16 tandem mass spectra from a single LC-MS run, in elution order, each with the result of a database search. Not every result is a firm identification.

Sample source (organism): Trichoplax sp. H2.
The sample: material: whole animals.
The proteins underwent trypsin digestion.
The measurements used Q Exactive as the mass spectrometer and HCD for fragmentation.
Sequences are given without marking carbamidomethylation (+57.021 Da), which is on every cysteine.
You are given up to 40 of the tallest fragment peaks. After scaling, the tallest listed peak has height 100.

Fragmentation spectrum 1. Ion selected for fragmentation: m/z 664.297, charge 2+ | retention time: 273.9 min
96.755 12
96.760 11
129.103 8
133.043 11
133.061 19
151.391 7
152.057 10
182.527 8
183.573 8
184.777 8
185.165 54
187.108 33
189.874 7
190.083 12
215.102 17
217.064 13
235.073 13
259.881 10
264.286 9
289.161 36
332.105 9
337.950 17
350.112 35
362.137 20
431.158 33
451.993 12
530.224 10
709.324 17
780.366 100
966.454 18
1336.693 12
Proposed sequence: DVM[Oxidation]SVAFSADNR (prob. 90%)
Annotation: y2 289.161; y6 709.324; y7 780.366; y9 966.454; b2 215.102; b3 362.137; b4-H2O 431.158; b5-H2O 530.224; a2 187.108; int. M[Oxidation]S-H2O 217.064; int. M[Oxidation]S 235.073

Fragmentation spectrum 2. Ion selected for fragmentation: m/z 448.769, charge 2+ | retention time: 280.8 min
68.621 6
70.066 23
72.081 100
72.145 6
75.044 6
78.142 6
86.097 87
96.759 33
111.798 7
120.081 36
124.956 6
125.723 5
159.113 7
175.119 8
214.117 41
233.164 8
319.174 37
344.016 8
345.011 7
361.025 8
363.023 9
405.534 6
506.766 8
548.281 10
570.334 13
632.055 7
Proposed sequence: VNLPAVQR (prob. 90%)
Annotation: y1 175.119; y5 570.334; b2 214.117; imm P 70.066; imm V 72.081; imm L/I 86.097

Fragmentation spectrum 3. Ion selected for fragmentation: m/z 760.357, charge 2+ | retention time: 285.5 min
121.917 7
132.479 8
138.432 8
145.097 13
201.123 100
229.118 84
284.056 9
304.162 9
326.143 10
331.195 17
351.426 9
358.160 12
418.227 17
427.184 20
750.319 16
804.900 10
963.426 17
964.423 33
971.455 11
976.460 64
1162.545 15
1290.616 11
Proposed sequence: DLESVSQDIDSPSK (prob. 90%)
Annotation: y3 331.195; y4 418.227; y9 976.460; y11 1162.545; b2 229.118; b3 358.160; b4-H2O 427.184; a2 201.123

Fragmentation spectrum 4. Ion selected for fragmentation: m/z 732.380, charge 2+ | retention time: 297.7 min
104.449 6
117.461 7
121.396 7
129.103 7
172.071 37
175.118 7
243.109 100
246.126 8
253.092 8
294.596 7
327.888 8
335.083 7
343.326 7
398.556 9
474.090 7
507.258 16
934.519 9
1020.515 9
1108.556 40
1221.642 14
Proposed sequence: NGAISSSQLVTCVK (prob. 90%)
Annotation: y4 507.258; y8 934.519; y10 1108.556; y11 1221.642; b2 172.071; b3 243.109; y1-H2O 129.103

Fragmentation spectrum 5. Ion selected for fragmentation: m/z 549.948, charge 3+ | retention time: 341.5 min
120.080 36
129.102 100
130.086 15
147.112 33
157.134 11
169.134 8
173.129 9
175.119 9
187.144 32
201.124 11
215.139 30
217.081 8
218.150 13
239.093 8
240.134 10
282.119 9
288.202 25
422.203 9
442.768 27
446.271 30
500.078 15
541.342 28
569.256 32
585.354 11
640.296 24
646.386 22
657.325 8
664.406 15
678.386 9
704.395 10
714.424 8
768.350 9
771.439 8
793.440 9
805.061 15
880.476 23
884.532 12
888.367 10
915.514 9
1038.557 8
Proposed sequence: [Gln->pyro-Glu]-QAKEEAQSEIEKFK (prob. 90%)
Annotation: y1 147.112; y5 664.406; y6 793.440; y7 880.476; b5 569.256; b6 640.296; b7 768.350; y1-H2O 129.102; y1-NH3 130.086; y5-H2O 646.386; b4-H2O 422.203; imm F 120.080

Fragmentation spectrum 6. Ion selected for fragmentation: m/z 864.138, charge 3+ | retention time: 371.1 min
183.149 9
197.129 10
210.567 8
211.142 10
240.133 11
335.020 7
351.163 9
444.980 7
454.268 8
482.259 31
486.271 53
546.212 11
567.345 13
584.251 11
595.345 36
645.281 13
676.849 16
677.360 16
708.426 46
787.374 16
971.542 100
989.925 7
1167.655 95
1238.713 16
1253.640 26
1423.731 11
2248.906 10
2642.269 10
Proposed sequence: [Gln->pyro-Glu]-QKEIIITSGGENVAPVPIEEDIKK (prob. 90%)
Annotation: y8 971.542; y8^2 486.271; y10 1167.655; y11 1238.713; b2 240.133; b4 482.259; b5 595.345; b6 708.426; b12 1253.640; b13^2 676.849; b14 1423.731; b3-H2O 351.163; a4 454.268; a5 567.345; int. PI-CO 183.149; int. PV 197.129; int. PI 211.142; int. PIEED 584.251

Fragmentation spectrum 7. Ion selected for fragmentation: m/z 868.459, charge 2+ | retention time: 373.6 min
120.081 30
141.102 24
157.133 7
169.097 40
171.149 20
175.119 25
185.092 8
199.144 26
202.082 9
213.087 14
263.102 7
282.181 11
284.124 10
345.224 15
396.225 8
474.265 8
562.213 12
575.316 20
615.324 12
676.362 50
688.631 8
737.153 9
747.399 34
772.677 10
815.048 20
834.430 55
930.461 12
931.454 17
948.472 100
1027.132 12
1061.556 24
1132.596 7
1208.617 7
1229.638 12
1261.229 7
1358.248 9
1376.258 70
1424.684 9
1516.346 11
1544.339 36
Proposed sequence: VVLSEGDETTFNALLK (prob. 60%) / another sequence or form (prob. 40%)
Annotation: y11 1208.617; y13 1424.684; b2 199.144; a2 171.149; imm F 120.081

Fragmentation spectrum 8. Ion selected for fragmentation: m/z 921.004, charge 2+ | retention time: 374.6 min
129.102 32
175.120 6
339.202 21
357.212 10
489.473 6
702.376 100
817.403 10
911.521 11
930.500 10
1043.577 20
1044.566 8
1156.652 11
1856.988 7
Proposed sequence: [Acetyl]-SKVEQALILDPSTELR (prob. 90%)
Annotation: y1 175.120; y6 702.376; y7 817.403; y8 930.500; y9 1043.577; y10 1156.652; b3 357.212; b8 911.521; b3-H2O 339.202

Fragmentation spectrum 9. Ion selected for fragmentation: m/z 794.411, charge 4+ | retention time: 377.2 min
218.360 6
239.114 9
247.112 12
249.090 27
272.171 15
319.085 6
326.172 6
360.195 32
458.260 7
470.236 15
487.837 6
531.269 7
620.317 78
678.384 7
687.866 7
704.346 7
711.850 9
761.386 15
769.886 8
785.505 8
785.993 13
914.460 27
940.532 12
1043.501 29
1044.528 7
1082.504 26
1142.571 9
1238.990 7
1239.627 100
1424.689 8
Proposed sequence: IVM[Oxidation]TSPVTTKDTTFIVGQPVEETTLHGEK (prob. 90%)
Annotation: y4 470.236; y8 914.460; y9 1043.501; y10 1142.571; y11 1239.627; y11^2 620.317; y13 1424.689; b3 360.195; b14^2 769.886; y13-NH3^2 704.346; b14-NH3^2 761.386; int. VM[Oxidation] 247.112; int. M[Oxidation]T 249.090; int. PVE 326.172

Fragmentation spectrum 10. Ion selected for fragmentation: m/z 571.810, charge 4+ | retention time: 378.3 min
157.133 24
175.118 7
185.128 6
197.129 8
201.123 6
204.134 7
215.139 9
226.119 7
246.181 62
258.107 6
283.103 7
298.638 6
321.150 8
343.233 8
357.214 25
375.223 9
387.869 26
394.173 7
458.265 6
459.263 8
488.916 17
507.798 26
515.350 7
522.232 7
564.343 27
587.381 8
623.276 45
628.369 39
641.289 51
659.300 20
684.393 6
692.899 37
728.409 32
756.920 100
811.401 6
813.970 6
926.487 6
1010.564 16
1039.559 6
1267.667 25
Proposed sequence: EGNKETIGAEQLVRGDLVEVK (prob. 99%)
Annotation: y2 246.181; y3 375.223; y5 587.381; y8^2 458.265; y9^2 507.798; y10^2 564.343; y11^2 628.369; y12^2 692.899; y13^2 728.409; y14^2 756.920; b6 659.300; y3-H2O 357.214; y6-H2O 684.393; b3-H2O 283.103; b6-H2O 641.289; b6-H2O^2 321.150; b8-H2O 811.401; int. TI-H2O 197.129; int. TI 215.139; int. EQ 258.107

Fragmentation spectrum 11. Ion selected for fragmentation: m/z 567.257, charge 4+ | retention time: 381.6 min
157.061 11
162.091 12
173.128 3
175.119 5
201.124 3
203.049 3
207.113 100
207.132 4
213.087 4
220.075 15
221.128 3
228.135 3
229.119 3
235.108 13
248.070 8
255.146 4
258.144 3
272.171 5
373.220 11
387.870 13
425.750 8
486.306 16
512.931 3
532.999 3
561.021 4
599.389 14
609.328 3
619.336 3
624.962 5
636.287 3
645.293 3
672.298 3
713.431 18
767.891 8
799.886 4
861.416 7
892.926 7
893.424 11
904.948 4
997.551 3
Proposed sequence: SFCSGEDM[Oxidation]THTFHNLLTPR (prob. 99%)
Annotation: y1 175.119; y2 272.171; y3 373.220; y4 486.306; y5 599.389; y6 713.431; y7^2 425.750; y8 997.551; y13^2 799.886; y15^2 892.926; b2 235.108; y2-NH3 255.146; y10-H2O^2 609.328; y13-CH4SO^2 767.891; a2 207.113; int. CS-CO 220.075; int. NL 228.135; int. CS 248.070; y15^2 M+1 893.424

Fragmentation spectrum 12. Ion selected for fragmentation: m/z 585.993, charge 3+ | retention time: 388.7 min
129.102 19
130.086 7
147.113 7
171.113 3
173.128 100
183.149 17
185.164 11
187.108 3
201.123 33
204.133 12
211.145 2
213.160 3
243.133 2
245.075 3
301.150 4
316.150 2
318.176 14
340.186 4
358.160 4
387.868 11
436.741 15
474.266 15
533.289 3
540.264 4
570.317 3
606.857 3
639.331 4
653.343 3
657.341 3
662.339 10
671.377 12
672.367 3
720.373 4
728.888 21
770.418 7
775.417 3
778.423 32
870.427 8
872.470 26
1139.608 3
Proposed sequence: SLVDELRQEVIGVNGK (prob. 99%)
Annotation: y1 147.113; y2 204.133; y3 318.176; y5 474.266; y11^2 606.857; y12^2 671.377; y13^2 728.888; y14^2 778.423; b2 201.123; b6 657.341; y1-H2O 129.102; y1-NH3 130.086; y2-NH3 187.108; y3-NH3 301.150; y6-NH3 570.317; y13-NH3^2 720.373; b6-H2O 639.331; a2 173.128; int. IG 171.113; int. LV-CO 185.164; int. LV 213.160; int. EL 243.133; int. DE 245.075; int. DEL 358.160

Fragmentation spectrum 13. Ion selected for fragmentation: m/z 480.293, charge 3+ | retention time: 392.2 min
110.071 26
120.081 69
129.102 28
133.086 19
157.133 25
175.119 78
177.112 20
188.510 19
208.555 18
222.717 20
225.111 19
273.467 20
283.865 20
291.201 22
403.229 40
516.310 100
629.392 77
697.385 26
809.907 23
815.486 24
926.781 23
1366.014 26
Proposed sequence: KSDVAPVLIILDR (prob. 90%)
Annotation: y1 175.119; y3 403.229; y4 516.310; y5 629.392; b7 697.385

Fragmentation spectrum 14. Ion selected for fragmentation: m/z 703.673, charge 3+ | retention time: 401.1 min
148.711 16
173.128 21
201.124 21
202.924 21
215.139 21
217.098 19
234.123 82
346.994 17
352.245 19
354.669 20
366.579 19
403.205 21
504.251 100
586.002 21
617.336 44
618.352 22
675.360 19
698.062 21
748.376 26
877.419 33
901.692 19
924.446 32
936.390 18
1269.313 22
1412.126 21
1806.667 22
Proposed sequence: NFSQRIDELEEMLTNNR (prob. 90%)
Annotation: y3 403.205; y4 504.251; y5 617.336; y6 748.376; y7 877.419; y15^2 924.446; a2 234.123; int. LT 215.139

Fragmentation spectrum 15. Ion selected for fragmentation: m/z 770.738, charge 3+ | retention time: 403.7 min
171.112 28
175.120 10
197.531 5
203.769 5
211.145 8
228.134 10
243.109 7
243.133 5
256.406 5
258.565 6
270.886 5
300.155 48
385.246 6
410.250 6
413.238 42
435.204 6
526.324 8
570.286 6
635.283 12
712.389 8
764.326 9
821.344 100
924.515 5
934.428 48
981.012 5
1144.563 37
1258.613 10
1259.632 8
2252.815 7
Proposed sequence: AVEILADIVQNPLLGEAEMER (prob. 99%)
Annotation: y1 175.120; y3 435.204; y5 635.283; y6 764.326; y7 821.344; y8 934.428; y10 1144.563; y11 1258.613; b2 171.112; b3 300.155; b4 413.238; b5 526.324; b7 712.389; a4 385.246; int. PL 211.145; int. VQ 228.134; int. QN 243.109; int. EI 243.133

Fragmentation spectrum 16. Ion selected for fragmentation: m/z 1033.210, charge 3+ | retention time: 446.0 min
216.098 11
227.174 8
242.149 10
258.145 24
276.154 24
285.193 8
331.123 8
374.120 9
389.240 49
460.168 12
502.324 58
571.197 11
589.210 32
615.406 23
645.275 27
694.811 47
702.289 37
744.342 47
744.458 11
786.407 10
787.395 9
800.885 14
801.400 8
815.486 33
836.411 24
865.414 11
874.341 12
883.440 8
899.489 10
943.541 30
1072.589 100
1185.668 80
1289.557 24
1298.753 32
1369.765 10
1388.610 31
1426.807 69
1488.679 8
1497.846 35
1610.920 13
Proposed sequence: SQDEEIGDGTTGVVVLAGALLEQAEILLEK (prob. 99%)
Annotation: y2 276.154; y3 389.240; y4 502.324; y5 615.406; y6 744.458; y7 815.486; y8 943.541; y9 1072.589; y10 1185.668; y11 1298.753; y13 1426.807; y14 1497.846; y15 1610.920; b2 216.098; b3 331.123; b4 460.168; b5 589.210; b6 702.289; b8 874.341; b13 1289.557; b14 1388.610; y2-H2O 258.145; b5-H2O 571.197; int. LL 227.174; int. LAG 242.149; int. DEE 374.120